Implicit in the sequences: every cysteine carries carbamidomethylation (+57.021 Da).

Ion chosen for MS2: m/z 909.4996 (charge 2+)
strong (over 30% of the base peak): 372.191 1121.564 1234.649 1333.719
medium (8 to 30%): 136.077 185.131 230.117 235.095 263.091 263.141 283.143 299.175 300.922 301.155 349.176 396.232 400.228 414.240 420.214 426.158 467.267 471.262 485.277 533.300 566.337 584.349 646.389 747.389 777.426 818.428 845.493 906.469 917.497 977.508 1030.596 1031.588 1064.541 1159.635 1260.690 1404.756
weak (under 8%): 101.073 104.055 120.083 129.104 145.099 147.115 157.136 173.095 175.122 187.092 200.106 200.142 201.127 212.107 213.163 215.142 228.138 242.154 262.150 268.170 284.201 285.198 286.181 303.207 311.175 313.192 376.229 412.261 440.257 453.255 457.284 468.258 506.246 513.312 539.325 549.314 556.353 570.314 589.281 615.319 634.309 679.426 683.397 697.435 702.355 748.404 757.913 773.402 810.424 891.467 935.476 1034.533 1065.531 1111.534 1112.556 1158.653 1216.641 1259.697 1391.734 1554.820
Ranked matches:
1. IATQAVLGSAEMLLASDK - secure, 99%
Modifications: none; Formula: C78H136N20O27S; Theoretical neutral mass: 1816.9605 Da; Share of listed intensity explained: 63%; Backbone bonds with an ion: 15 of 17; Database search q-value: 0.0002; Precursor neutral mass: 1816.985 Da
Fragment matches:
m/z 101.07: Imm-Q
m/z 104.06: Imm-M
m/z 129.10: y1-H2O
m/z 145.10: int. AT-CO
m/z 147.12: y1
m/z 157.14: a2
m/z 173.10: int. AT
m/z 185.13: b2
m/z 200.11: int. QA
m/z 212.11: int. TQ-H2O
m/z 213.16: int. VL
m/z 230.12: int. TQ
m/z 268.17: b3-H2O
m/z 283.14: int. ATQ-H2O
m/z 284.20: int. AVL
m/z 286.18: b3
m/z 299.18: int. QAV
m/z 301.16: int. ATQ
m/z 349.18: y3
m/z 372.19: int. ATQA
m/z 396.23: b4-H2O
m/z 412.26: int. QAVL
m/z 414.24: b4
m/z 420.21: y4
m/z 457.28: a5
m/z 467.27: b5-H2O
m/z 485.28: b5
m/z 533.30: y5
m/z 556.35: a6
m/z 566.34: b6-H2O
m/z 584.35: b6
m/z 646.39: y6
m/z 679.43: b7-H2O
m/z 697.44: b7
m/z 757.91: y15-H2O²⁺
m/z 777.43: y7
m/z 906.47: y8
m/z 977.51: y9
m/z 1064.54: y10
m/z 1121.56: y11
m/z 1216.64: y12-H2O
m/z 1234.65: y12
m/z 1333.72: y13
m/z 1404.76: y14

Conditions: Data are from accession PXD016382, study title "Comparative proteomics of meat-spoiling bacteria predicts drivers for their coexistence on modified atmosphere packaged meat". Enzyme used for proteolysis: trypsin. Which instrument and fragmentation? Q Exactive HF-X and HCD.